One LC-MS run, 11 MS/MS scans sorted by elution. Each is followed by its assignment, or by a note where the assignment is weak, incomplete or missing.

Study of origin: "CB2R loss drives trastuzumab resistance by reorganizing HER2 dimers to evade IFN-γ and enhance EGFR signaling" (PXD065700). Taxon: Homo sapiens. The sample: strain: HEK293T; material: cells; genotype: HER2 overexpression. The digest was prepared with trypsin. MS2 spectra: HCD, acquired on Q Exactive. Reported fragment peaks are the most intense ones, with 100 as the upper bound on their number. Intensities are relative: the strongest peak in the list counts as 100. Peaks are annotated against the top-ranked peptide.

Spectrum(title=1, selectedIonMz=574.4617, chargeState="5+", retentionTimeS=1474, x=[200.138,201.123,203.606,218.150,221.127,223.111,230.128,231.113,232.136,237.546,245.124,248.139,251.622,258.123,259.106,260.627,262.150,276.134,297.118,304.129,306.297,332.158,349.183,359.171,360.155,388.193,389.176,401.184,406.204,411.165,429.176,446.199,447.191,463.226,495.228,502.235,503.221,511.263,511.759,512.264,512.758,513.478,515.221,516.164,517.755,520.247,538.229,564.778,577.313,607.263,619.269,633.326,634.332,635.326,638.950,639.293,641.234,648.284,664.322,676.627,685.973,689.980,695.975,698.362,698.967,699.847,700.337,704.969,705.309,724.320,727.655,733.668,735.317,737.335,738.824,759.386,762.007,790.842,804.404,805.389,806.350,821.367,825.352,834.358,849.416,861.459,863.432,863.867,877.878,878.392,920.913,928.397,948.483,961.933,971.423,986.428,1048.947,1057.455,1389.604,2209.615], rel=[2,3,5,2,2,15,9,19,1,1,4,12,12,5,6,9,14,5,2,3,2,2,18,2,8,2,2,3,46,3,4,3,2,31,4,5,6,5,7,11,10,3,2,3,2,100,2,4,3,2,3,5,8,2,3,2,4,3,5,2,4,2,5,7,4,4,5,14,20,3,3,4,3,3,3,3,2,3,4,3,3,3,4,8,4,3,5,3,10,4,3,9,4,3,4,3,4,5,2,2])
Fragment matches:
mz,ion
262.150,y2
349.183,y3
406.204,y4
203.606,y4^2+
463.226,y5
520.247,y6
260.627,y6^2+
633.326,y7
804.404,y10
735.317,b6
245.124,y2-NH3
332.158,y3-NH3
388.193,y4-H2O
389.176,y4-NH3
446.199,y5-NH3
223.111,y5-H2O^2+
502.235,y6-H2O
503.221,y6-NH3
251.622,y6-H2O^2+
Call: TTC(cam)SRQ(deam)FTSSSSMKGSC(cam)GIGGGIGGGSSR (85%)

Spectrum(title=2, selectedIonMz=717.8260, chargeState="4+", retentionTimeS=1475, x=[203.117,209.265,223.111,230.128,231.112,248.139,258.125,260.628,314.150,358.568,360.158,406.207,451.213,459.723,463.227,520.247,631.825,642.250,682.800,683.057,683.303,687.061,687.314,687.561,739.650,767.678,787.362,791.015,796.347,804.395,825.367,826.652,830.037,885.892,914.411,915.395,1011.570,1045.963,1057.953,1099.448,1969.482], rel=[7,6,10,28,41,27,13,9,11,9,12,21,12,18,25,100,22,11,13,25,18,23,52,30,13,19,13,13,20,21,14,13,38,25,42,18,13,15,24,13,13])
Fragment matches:
mz,ion
406.207,y4
463.227,y5
520.247,y6
260.628,y6^2+
804.395,y10
223.111,y5-H2O^2+
787.362,y10-NH3
Call: TTC(cam)SRQ(deam)FTSSSSMKGSC(cam)GIGGGIGGGSSR (45%); TTC(cam)SRQFTSSSSMKGSC(cam)GIGGGIGGGSSR with an M+1 precursor (10%)

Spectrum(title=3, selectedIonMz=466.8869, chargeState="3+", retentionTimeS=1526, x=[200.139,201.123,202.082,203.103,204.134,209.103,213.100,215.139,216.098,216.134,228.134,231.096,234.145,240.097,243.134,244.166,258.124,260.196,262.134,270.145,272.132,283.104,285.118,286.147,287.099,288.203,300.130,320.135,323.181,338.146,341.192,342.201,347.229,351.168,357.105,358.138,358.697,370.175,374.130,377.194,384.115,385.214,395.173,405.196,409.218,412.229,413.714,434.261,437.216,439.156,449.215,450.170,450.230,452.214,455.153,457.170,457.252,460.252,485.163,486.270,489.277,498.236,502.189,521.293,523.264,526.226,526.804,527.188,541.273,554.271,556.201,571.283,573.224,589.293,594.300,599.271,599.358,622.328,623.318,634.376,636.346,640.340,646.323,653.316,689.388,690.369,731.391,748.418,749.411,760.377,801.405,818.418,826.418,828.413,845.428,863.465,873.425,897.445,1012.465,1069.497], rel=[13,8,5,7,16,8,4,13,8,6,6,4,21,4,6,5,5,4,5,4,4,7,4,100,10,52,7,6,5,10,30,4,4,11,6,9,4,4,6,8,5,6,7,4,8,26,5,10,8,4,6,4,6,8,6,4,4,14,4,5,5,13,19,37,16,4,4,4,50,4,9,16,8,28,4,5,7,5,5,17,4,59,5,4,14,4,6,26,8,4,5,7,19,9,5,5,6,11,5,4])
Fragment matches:
mz,ion
204.134,y2
341.192,y3
412.229,y4
541.273,y5
640.340,y6
826.418,y7
413.714,y7^2+
897.445,y8
1069.497,y10
216.098,b2
502.189,b5
573.224,b6
323.181,y3-H2O
523.264,y5-H2O
262.134,y5-H2O^2+
622.328,y6-H2O
623.318,y6-NH3
405.196,y7-NH3^2+
498.236,y9-NH3^2+
485.163,b5-NH3
556.201,b6-NH3
287.099,int(NGD)
320.135,int(EAH-H2O)
338.146,int(EAH)
358.138,int(NGDA)
374.130,int(SNGD)
437.216,int(VEAH)
Call: (cam)-ASNGDAWVEAHGK (70%)

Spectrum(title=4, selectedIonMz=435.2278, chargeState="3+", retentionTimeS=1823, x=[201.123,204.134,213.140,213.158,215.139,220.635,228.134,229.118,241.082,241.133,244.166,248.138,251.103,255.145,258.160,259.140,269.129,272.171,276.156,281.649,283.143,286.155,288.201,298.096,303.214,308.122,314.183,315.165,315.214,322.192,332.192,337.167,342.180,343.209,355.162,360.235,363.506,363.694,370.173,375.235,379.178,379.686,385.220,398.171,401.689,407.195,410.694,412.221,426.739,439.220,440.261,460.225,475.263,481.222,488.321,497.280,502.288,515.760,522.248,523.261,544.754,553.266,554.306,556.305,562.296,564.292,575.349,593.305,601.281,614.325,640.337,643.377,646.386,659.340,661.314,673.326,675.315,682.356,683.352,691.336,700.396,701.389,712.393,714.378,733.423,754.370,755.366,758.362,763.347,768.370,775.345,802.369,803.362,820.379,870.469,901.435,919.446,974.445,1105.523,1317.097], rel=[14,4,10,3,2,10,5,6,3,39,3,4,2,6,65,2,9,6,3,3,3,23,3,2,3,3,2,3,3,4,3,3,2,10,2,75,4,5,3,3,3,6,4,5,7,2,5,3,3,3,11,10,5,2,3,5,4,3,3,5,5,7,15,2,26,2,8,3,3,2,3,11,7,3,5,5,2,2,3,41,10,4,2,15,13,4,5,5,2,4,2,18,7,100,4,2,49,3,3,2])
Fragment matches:
mz,ion
360.235,y2
475.263,y3
562.296,y4
281.649,y4^2+
691.336,y5
820.379,y6
410.694,y6^2+
919.446,y7
460.225,y7^2+
1105.523,y8
553.266,y8^2+
385.220,b3
343.209,y2-NH3
673.326,y5-H2O
337.167,y5-H2O^2+
802.369,y6-H2O
803.362,y6-NH3
401.689,y6-H2O^2+
901.435,y7-H2O
544.754,y8-NH3^2+
201.123,int(VE-CO)
229.118,int(VE)
258.160,int(VW-CO)
286.155,int(VW)
Call: VVWVEESDK(cam)R (75%)

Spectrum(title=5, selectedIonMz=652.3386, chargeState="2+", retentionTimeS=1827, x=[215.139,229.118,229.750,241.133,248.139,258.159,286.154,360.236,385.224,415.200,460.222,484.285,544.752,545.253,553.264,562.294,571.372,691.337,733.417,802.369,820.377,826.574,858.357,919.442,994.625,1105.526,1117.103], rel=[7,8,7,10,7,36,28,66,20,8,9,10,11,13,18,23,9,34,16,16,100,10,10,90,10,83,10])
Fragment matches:
mz,ion
360.236,y2
562.294,y4
691.337,y5
820.377,y6
919.442,y7
460.222,y7^2+
1105.526,y8
553.264,y8^2+
385.224,b3
484.285,b4
802.369,y6-H2O
544.752,y8-NH3^2+
229.118,int(VE)
258.159,int(VW-CO)
286.154,int(VW)
415.200,int(WVE)
545.253,y8-NH3^2+ 13C
Call: VVWVEESDK(cam)R (75%)

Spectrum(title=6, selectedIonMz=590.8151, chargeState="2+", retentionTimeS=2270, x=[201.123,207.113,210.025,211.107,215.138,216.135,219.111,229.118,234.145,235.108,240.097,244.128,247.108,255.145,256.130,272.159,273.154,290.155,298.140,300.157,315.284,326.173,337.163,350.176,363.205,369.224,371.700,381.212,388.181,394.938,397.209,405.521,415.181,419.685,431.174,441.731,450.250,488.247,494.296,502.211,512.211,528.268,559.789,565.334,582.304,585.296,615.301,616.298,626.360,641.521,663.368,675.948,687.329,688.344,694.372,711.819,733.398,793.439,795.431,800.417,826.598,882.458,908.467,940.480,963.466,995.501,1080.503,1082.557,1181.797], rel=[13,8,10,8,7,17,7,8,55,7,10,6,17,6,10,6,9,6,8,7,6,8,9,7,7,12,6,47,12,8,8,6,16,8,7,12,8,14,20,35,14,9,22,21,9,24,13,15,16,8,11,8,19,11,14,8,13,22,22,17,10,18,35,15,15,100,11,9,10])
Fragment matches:
mz,ion
234.145,y2
381.212,y3
494.296,y4
565.334,y5
694.372,y6
793.439,y7
908.467,y8
995.501,y9
273.154,b2
388.181,b3
616.298,b5
687.329,b6
800.417,b7
216.135,y2-H2O
363.205,y3-H2O
255.145,b2-H2O
256.130,b2-NH3
582.304,prec-NH3^2+
201.123,int(VE-CO)
207.113,int(FS-CO)
211.107,int(VE-H2O)
229.118,int(VE)
235.108,int(FS)
300.157,int(VEA)
415.181,int(DVEA)
431.174,int(SDVE)
Call: (cam)-KSDVEAIFSK (80%); K(cam)SDVEAIFSK (5%)

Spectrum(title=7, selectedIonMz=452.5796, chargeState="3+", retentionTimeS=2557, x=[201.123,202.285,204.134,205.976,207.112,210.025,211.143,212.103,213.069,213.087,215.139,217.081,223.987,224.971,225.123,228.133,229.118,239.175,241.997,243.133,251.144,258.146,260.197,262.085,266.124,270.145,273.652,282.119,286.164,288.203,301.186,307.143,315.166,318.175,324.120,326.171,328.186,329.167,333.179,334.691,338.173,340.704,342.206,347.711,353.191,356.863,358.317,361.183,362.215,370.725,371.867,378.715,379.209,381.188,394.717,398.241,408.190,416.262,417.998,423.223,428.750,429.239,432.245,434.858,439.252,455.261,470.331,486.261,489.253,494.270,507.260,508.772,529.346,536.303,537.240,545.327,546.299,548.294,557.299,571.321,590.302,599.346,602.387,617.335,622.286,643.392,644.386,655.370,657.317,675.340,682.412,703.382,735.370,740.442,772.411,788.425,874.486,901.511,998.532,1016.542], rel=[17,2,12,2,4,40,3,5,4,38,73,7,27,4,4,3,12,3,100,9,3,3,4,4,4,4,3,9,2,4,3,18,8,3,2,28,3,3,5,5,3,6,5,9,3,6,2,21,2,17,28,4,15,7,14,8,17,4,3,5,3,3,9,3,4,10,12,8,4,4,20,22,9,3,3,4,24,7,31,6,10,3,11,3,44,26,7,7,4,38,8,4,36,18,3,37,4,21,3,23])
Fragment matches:
mz,ion
361.183,y3
546.299,y4
273.652,y4^2+
675.340,y5
338.173,y5^2+
788.425,y6
394.717,y6^2+
901.511,y7
1016.542,y8
508.772,y8^2+
557.299,y9^2+
371.867,y9^3+
243.133,b2
329.167,y5-H2O^2+
998.532,y8-H2O
548.294,y9-H2O^2+
225.123,b2-H2O
215.139,a2
326.171,int(IPD)
439.252,int(IPDL)
Call: EIPDLLEK(cam)GER (65%); EIPDLLEKGE(cam)R (10%)

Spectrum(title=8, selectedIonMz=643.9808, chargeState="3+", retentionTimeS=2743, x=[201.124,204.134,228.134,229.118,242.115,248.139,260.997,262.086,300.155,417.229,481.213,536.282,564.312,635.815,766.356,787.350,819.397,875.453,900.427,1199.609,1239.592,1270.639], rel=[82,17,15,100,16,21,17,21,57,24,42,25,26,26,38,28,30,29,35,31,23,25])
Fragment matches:
mz,ion
787.350,y6
900.427,y7
1199.609,y10
1270.639,y11
635.815,y11^2+
766.356,y13^2+
229.118,b2
300.155,b3
201.124,a2
262.086,int(NM(ox))
536.282,int(IIH(cam)D)
Call: VEAVNM(ox)AEGIIH(cam)DTETK (20%); VEAVNM(ox)AEGIIHDTE(cam)TK (10%); VEAVNM(ox)AEGIIHD(cam)TETK (5%)

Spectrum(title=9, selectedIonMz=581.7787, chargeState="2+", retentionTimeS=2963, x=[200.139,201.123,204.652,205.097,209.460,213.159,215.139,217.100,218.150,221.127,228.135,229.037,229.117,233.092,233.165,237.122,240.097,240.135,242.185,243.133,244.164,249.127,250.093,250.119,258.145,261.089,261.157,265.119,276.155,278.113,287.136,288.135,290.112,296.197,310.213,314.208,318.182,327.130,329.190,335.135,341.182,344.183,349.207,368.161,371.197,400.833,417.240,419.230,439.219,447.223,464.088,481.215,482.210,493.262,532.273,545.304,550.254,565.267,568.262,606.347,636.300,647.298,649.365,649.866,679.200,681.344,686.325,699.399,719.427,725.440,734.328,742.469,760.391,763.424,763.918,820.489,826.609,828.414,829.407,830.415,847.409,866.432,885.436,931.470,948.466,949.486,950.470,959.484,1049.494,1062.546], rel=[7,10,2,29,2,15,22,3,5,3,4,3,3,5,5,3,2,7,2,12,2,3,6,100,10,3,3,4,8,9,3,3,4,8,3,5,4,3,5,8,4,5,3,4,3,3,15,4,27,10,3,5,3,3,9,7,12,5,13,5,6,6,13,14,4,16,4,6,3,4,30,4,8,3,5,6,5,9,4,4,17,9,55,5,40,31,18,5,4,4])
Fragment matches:
mz,ion
276.155,y2
439.219,y3
568.262,y4
681.344,y5
828.414,y6
885.436,y7
278.113,b2
335.135,b3
258.145,y2-H2O
550.254,y4-H2O
250.119,a2
318.182,int(GFI)
368.161,int(YGF)
447.223,int(GFIE)
Call: (cam)-GYGFIEYEK (70%)

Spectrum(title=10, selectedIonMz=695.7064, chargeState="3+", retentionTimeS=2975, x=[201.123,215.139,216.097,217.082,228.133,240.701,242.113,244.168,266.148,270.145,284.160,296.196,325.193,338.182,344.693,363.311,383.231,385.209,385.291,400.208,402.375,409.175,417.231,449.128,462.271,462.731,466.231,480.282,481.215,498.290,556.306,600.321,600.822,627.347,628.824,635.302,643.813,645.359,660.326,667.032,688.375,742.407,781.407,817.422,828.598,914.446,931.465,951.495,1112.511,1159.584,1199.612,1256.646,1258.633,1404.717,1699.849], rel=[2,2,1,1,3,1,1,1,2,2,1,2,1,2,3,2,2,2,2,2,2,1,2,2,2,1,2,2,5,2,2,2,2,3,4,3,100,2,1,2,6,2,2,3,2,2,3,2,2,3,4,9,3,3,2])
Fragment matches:
mz,ion
325.193,b3
688.375,b6
817.422,b7
931.465,b8
781.407,y6-NH3
914.446,b8-NH3
Call: NLPIYSENIIEM(ox)YRGKK with an M+1 precursor (60%)

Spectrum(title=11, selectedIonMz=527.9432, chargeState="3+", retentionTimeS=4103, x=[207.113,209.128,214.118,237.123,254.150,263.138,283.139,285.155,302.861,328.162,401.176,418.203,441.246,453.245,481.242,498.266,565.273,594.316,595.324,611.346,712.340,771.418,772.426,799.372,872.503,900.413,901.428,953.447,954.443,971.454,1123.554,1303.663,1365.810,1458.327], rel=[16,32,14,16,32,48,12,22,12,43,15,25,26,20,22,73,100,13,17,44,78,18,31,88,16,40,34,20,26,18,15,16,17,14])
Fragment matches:
mz,ion
418.203,y3
565.273,y4
283.139,y4^2+
712.340,y5
799.372,y6
900.413,y7
971.454,y8
214.118,b2
328.162,b3
441.246,b4
498.266,b5
611.346,b6
401.176,y3-NH3
953.447,y8-H2O
1123.554,y10-H2O
481.242,b5-NH3
594.316,b6-NH3
285.155,int(GNL)
Call: (cam)-VGNLGLATSFFNER (75%)